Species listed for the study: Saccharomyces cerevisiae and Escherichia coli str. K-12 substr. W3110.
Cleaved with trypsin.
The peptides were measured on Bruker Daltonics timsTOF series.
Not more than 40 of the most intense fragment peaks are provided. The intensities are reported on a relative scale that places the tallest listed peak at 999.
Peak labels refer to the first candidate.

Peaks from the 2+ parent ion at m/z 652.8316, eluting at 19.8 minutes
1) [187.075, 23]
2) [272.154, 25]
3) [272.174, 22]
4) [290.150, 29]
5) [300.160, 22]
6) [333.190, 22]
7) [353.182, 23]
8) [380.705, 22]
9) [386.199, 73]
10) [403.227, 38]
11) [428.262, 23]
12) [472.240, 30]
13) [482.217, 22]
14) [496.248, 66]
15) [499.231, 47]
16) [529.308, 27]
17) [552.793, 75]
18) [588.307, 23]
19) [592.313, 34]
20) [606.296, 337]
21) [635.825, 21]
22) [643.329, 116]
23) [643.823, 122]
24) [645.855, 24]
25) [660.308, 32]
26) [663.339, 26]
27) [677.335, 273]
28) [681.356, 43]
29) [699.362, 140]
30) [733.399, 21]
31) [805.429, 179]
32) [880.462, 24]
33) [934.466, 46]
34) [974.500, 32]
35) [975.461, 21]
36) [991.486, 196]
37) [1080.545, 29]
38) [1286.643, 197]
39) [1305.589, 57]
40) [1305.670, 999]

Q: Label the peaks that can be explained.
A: 606.296 y5; 677.335 y6; 805.429 y7; 934.466 y8; 991.486 y9; 496.248 y9^2; 552.793 y10^2; 588.307 y11^2; 699.362 b7; 660.308 y6-NH3; 353.182 b4-H2O; 482.217 b5-H2O; 681.356 b7-H2O; 643.823 precursor-H2O^2; 386.199 int GEKA

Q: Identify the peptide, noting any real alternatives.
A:
- EALGEKAPYNGR (99%)